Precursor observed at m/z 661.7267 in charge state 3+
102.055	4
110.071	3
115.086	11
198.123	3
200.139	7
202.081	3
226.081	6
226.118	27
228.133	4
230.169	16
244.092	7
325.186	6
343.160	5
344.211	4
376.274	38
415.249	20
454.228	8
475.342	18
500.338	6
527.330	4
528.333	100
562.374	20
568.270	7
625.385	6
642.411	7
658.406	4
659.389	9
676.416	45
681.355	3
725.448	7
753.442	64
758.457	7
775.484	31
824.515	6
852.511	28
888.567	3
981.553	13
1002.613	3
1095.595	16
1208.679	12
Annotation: 376.274: y1; 475.342: y2; 562.374: y3; 676.416: y4; 775.484: y5; 888.567: y6; 1002.613: y7; 344.211: b1; 415.249: b2; 528.333: b3; 625.385: b4; 753.442: b5; 852.511: b6; 981.553: b7; 1095.595: b8; 1208.679: b9; 658.406: y4-H2O; 659.389: y4-NH3; 758.457: y5-NH3; 500.338: a3; 725.448: a5; 824.515: a6; 198.123: internal-PQ-CO; 200.139: internal-QV-CO; 202.081: internal-NS; 226.081: internal-EN-H2O; 226.118: internal-PQ; 228.133: internal-QV; 244.092: internal-EN; 325.186: internal-PQV; 343.160: internal-VEN; 454.228: internal-PQVE; 568.270: internal-PQVEN; 681.355: internal-PQVENI; 102.055: E immonium; 230.169: intact tag
Candidate: [TMT6plex]-NALPQVENIVNSVK[TMT6plex], near certain, 99%
PTMs: a TMT 6/10/11-plex tag on the N-terminus and a TMT 6/10/11-plex tag on K14; Formula: C82[13C]8H153N21[15N]2O26; Precursor error: +0.8 ppm; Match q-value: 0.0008; Source protein: Pyruvate dehydrogenase E1 component subunit beta (NEMVEDRAFT_v1g236978, A7S6S9)

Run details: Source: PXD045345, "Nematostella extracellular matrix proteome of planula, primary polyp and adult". The sample analysed here came from Nematostella vectensis. Protease: trypsin. The data come from Q Exactive.